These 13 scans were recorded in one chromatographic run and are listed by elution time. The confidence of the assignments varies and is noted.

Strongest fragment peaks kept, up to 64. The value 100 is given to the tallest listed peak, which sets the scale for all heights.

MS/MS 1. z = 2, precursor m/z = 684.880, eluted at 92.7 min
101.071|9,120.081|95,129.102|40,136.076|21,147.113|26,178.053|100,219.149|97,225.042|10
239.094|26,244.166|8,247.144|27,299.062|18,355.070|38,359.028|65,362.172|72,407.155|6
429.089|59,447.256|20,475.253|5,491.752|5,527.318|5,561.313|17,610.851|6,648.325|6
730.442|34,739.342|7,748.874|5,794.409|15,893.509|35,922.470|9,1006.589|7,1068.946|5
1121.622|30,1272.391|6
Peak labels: 147.113 y1 +K; 730.442 y7; 893.509 y8 +Y; 447.256 y8^2+; 1006.589 y9 +L; 1121.622 y10 +D; 561.313 y10^2+; 610.851 y11^2+ +V; 247.144 b2 +FV; 362.172 b3 +D; 475.253 b4 +L; 129.102 y1-H2O; 219.149 a2; 407.155 int(YGAD); 120.081 immonium F; 136.076 immonium Y
Suggested sequence: FVDLYGADKLVK isolated at M+1
Confidence: almost certain, 99%
Runners-up: n/a

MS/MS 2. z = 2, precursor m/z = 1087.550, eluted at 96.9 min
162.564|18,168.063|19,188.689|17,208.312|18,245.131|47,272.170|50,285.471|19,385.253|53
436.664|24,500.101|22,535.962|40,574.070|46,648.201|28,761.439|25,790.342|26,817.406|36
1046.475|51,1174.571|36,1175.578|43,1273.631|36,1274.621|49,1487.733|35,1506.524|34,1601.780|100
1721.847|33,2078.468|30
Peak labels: 272.170 y2 +PR; 385.253 y3 +I; 817.406 y7; 1046.475 y9 +ND; 1174.571 y10 +K; 1273.631 y11 +V; 1487.733 y13 +DV; 1601.780 y14 +N; 245.131 b2 +ML; 1175.578 y10 iso1
Suggested sequence: MLVEVNDVVKNDETSDIPR isolated at M+1
Confidence: almost certain, 99%
Runners-up: n/a

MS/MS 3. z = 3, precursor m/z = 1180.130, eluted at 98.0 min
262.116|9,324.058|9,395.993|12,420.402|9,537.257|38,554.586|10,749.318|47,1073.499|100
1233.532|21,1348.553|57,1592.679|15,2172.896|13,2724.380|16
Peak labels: 749.318 y6; 1073.499 y9 +PNI; 537.257 y9^2+; 1233.532 y10 +C(+57.02); 1348.553 y11 +D
Suggested sequence: VNDKLC(+57.02)DC(+57.02)C(+57.02)DGSDEYDSGVDC(+57.02)PNIC(+57.02)DELGR isolated at M+1
Confidence: about even, 55%
Runners-up: VN(+0.98)DKLC(+57.02)DC(+57.02)C(+57.02)DGSDEYDSGVDC(+57.02)PNIC(+57.02)DELGR (less likely, 5%)
Either deamidation, or the instrument picked a heavier isotope.

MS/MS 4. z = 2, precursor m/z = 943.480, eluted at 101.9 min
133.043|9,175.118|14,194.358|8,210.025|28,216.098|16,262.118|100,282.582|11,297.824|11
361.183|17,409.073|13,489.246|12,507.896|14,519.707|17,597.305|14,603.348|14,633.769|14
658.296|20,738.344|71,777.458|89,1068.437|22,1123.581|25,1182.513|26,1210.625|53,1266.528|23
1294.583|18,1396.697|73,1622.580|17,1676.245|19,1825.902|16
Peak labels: 175.118 y1 +R; 777.458 y6; 1123.581 y9 +C(+57.02)SV; 1210.625 y10 +S; 1396.697 y11 +W; 262.118 b2 +FN; 361.183 b3 +V; 489.246 b4 +Q; 597.305 y10-NH3^2+; 658.296 b5-NH3; 603.348 int(PTYIK); 133.043 immonium C(cam)
Suggested sequence: FNVQWSC(+57.02)SVPTYIKR isolated at M+1
Confidence: almost certain, 99%
Runners-up: n/a

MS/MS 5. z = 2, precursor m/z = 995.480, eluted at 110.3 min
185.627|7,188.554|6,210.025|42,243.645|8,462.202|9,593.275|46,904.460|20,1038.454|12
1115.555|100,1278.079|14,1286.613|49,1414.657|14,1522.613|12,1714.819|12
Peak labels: 593.275 y4; 904.460 y7 +PTI; 1115.555 y9 +PN; 1286.613 y11 +GN; 462.202 b4
Suggested sequence: LTC(+57.02)SLQGNPNPTIEWMK isolated at M+1
Confidence: highly likely, 90%
Runners-up: n/a

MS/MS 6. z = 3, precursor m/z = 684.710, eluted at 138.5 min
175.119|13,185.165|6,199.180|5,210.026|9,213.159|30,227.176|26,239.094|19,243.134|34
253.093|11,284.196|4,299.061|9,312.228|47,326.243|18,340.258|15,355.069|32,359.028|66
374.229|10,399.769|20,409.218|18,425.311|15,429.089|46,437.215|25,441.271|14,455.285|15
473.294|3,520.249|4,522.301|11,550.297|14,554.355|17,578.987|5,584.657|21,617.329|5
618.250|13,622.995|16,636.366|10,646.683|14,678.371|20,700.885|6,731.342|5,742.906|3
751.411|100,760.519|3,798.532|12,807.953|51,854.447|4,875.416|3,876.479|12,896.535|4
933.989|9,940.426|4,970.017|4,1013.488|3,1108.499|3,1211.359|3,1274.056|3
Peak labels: 175.119 y1 +R; 798.532 y7; 399.769 y7^2+; 636.366 y11^2+; 700.885 y12^2+ +E; 751.411 y13^2+ +T; 807.953 y14^2+ +I; 876.479 y15^2+ +H; 584.657 y15^3+; 933.989 y16^2+ +D; 622.995 y16^3+; 646.683 y17^3+ +A; 437.215 b4; 550.297 b5 +I; 940.426 b8 +TEC(+57.02); 520.249 b9^2+ +V; 896.535 y8-NH3; 742.906 y13-NH3^2+; 409.218 a4; 522.301 a5; 678.371 p-H2O^3+; 284.196 int(AVL)
Suggested sequence: LADHITEC(+57.02)VVDAVLAIRR isolated at M+1
Confidence: almost certain, 99%
Runners-up: n/a

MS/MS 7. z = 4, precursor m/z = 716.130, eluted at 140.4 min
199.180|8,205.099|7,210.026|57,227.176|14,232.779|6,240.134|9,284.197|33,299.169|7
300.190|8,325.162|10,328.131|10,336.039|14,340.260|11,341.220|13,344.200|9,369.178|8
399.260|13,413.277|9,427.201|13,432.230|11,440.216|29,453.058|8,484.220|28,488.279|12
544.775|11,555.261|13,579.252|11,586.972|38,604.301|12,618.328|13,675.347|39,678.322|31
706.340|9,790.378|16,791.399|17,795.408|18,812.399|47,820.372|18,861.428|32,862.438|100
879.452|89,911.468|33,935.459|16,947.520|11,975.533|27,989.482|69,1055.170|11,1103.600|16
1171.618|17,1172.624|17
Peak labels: 604.301 y5; 675.347 y6 +A; 812.399 y7 +H; 911.468 y8 +V; 1171.618 y10 +FL; 795.408 y14^2+; 879.452 y16^2+ +PA; 579.252 b6; 678.322 b7 +V; 791.399 b8 +L; 862.438 b9 +A; 975.533 b10 +L; 1103.600 b11 +Q; 1172.624 b23^2+; 240.134 int(PAA); 284.197 int(AVL); 369.178 int(PAAE); 440.216 int(PAAEA)
Suggested sequence: ASDPHAVLALQPAAEAFFLVHASQQNK isolated at M+1
Confidence: almost certain, 98%
Runners-up: n/a

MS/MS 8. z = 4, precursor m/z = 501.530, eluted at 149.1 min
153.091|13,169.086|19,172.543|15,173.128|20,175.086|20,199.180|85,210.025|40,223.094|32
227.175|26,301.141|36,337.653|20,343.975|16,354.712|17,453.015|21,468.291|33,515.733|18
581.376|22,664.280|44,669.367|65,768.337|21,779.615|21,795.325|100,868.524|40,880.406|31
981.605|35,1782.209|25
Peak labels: 468.291 y4; 581.376 y5 +I; 868.524 y8 +SSI; 981.605 y9 +L; 664.280 b5; 795.325 b6 +M
Suggested sequence: FRAEC(+57.02)MLILSSIIHLAK isolated at M+1
Confidence: highly likely, 90%
Runners-up: n/a

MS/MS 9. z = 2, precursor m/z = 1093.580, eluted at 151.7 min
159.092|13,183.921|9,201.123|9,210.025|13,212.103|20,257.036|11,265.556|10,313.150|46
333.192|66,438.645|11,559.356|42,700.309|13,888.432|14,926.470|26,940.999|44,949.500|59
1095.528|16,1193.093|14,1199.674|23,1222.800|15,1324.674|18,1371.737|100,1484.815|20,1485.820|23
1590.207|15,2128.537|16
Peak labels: 333.192 y2 +WK; 559.356 y4 +LI; 1199.674 y10; 1371.737 y12 +GD; 1484.815 y13 +I; 949.500 y17^2+; 940.999 y17-NH3^2+; 201.123 int(VT); 212.103 int(PN); 313.150 int(TPN); 159.092 immonium W; 1485.820 y13 iso1
Suggested sequence: SVTPNTTIGDLNNDAILIWK isolated at M+1
Confidence: highly likely, 90%
Runners-up: n/a

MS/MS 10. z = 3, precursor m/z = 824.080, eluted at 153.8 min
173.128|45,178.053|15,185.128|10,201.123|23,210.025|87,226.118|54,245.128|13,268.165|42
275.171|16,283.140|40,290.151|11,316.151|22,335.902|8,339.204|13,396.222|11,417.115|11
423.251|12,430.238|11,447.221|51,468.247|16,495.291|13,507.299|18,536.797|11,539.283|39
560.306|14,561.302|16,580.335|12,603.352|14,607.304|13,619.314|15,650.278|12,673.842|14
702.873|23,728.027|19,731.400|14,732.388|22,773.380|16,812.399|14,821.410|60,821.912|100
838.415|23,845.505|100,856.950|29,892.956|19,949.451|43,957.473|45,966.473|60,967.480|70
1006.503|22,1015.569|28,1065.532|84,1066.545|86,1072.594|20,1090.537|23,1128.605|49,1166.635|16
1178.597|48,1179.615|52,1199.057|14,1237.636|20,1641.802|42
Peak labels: 507.299 y4; 845.505 y7 +PQI; 423.251 y7^2+; 1166.635 y10 +SSF; 1641.802 y14; 821.410 y14^2+; 856.950 y15^2+ +A; 1006.503 y18^2+ +VEA; 1090.537 y20^2+ +PA; 290.151 b3 +AAF; 603.352 y5-NH3; 812.399 y14-H2O^2+; 821.912 y14^2+ iso1
Suggested sequence: AAFPAVEAAPC(+57.02)FASSFPQIFGKR isolated at M+1
Confidence: highly likely, 90%
Runners-up: n/a

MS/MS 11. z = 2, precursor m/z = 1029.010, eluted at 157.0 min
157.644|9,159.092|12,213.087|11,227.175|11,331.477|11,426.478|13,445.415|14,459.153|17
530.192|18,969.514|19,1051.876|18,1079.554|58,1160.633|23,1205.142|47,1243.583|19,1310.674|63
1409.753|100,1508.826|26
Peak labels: 969.514 y8; 1310.674 y11 +NNI; 1409.753 y12 +V; 1508.826 y13 +V; 213.087 b2-H2O; 459.153 b4-H2O; 530.192 b5-H2O
Suggested sequence: ETMDAVVNNIFDLYAGKR isolated at M+1
Confidence: about even, 60%
Runners-up: n/a

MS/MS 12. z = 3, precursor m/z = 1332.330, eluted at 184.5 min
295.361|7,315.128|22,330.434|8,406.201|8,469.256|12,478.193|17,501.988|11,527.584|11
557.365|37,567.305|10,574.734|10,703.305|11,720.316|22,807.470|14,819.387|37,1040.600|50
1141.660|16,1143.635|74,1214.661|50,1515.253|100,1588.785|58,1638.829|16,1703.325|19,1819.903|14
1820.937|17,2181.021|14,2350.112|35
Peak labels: 557.365 y5; 1040.600 y9; 2350.112 y21; 1515.253 y27^2+; 1588.785 y28^2+ +F; 315.128 b3 +ADQ; 478.193 b4 +Y; 720.316 b6 +LE; 819.387 b7 +V
Suggested sequence: ADQYLEVFPELQVIGLYC(+57.02)AGEDDN(+0.98)LTPEEKPLLSK
Confidence: more likely than not, 70%
Runners-up: n/a

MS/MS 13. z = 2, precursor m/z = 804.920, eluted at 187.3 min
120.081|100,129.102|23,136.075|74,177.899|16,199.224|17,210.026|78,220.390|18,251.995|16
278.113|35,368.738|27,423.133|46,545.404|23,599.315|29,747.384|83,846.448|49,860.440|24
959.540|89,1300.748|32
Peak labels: 747.384 y6; 846.448 y7 +V; 959.540 y8 +L; 1300.748 y11 +DLL; 423.133 b3 +FC(+57.02)D; 120.081 immonium F
Suggested sequence: FC(+57.02)DLLLVLLC(+57.02)EGR isolated at M+1
Confidence: highly likely, 90%
Runners-up: n/a

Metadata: Source species: Caenorhabditis elegans. The sample: material: whole worms; extract: tryptic digest of worm lysate. For digestion, trypsin was used. Instrument for these spectra: Q Exactive.